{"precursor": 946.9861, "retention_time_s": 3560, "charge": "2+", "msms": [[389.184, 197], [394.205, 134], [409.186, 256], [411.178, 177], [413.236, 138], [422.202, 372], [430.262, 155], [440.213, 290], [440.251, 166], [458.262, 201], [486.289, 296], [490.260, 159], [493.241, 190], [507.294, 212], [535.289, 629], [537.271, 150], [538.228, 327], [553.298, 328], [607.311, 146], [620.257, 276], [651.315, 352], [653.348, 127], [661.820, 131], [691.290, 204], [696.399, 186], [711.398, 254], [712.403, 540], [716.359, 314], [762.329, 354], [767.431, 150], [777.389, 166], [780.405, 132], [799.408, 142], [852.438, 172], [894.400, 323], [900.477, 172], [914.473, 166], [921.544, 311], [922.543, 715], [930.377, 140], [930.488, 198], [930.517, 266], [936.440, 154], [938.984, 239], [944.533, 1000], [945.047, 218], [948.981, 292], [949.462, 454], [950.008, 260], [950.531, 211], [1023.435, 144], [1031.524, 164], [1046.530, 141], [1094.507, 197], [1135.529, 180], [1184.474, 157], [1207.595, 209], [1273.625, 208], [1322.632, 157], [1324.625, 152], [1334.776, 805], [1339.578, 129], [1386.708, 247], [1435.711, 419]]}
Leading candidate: IASSVLDLDQSLLESM[+15.9949]R (prob. 0.99)
Mass error: +0.8 ppm | Bonds covered: 8 of 16 | From protein: 26S proteasome non-ATPase regulatory subunit 6 homolog (RPN7, Q93Y35) | Location: 56-72 | Order not fixed by the main ion series: I1-V5, Q10-L12, S15-R17
Assignments:
y3: 409.186
b5-18: 440.251
b5: 458.262
y4: 538.228
y5: 651.315
y11^2: 661.820
b9: 914.473
y9: 1094.507
y10: 1207.595
y11: 1322.632
y12: 1435.711

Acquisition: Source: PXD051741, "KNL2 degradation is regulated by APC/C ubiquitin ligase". The sample material stems from Arabidopsis thaliana. Protease used: trypsin. Instrument = maXis.